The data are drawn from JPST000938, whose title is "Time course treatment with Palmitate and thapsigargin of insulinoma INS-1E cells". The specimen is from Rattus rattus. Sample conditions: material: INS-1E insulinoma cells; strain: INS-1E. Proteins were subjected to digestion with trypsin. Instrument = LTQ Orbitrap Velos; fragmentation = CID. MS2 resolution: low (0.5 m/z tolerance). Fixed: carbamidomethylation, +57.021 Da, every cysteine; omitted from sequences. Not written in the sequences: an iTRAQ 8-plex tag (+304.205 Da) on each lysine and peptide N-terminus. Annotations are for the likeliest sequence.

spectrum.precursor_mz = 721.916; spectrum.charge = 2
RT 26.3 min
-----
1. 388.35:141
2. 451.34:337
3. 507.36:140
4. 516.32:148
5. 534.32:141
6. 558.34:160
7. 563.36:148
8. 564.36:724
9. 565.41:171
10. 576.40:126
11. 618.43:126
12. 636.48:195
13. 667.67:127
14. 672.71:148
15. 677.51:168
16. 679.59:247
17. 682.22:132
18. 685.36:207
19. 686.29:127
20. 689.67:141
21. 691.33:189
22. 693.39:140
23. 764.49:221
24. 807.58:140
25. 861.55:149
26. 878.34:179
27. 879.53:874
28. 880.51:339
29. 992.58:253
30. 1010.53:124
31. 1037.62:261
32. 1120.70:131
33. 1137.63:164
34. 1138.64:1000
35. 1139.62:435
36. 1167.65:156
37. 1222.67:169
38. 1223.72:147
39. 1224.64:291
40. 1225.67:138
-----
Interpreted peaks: 451.34 [y1], 507.36 [b2], 564.36 [y2], 565.41 [y2 isotope], 618.43 [b3-18], 636.48 [b3], 679.59 [y3], 764.49 [b4], 807.58 [y4], 861.55 [b5-18], 879.53 [b5], 880.51 [b5 isotope], 992.58 [b6], 1037.62 [y6]
Proposed sequence: TTEQDLK 99%
PTMs: only the fixed ones; Molecular formula: C48[13C]14H107N15[15N]2O21; Calculated monoisotopic mass: 1441.8238 Da; Protein match: TAR DNA-binding protein 43 (Tardbp, A0A8I6GLU8); Residues: 115-121; Precursor neutral mass: 1441.817 Da